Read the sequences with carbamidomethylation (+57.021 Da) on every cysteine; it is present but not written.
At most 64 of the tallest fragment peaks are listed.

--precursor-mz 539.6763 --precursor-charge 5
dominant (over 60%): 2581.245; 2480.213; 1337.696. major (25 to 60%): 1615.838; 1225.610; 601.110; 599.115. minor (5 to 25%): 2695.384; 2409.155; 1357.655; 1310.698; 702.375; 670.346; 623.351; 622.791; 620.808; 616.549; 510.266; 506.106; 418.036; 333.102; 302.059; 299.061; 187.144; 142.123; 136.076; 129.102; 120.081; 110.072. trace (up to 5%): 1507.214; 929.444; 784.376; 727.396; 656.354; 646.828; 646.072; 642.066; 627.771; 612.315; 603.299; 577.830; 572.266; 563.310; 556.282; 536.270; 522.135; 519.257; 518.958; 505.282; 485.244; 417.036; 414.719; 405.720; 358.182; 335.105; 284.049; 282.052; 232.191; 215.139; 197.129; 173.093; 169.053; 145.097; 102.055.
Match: LTAEKRLEGEDDPDRSMKLSFRT
Conf.: strong
Mods: none; Elemental formula: C113H188N34O40S; Theoretical neutral mass: 2693.3443 Da; Precursor error: +0.3 ppm; Matched intensity: 50%; Bond coverage: 8 of 22; Organism: Mus musculus; Precursor neutral mass: 2693.345 Da; Stretches of unproven order: E4-E10, P13-D14, R15-K18, S20-T23
Identified fragments: 102.055 (y1-H2O+), 120.081 (immonium F), 145.097 (int(TA-CO)), 173.093 (int(TA)), 187.144 (a2+), 197.129 (b2-H2O+), 215.139 (b2+), 510.266 (y4+), 536.270 (prec-NH3^5), 563.310 (y9++), 612.315 (y10-NH3++), 623.351 (y5+), 784.376 (y13++), 1225.610 (b11-NH3+), 1337.696 (y11+), 1357.655 (b12+), 2409.155 (y20+), 2480.213 (y21+), 2581.245 (y22+)

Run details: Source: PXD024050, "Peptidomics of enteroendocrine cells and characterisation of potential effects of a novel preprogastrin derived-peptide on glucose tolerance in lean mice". The material is from Mus musculus. Protease digestion: not performed. Recorded on Q Exactive.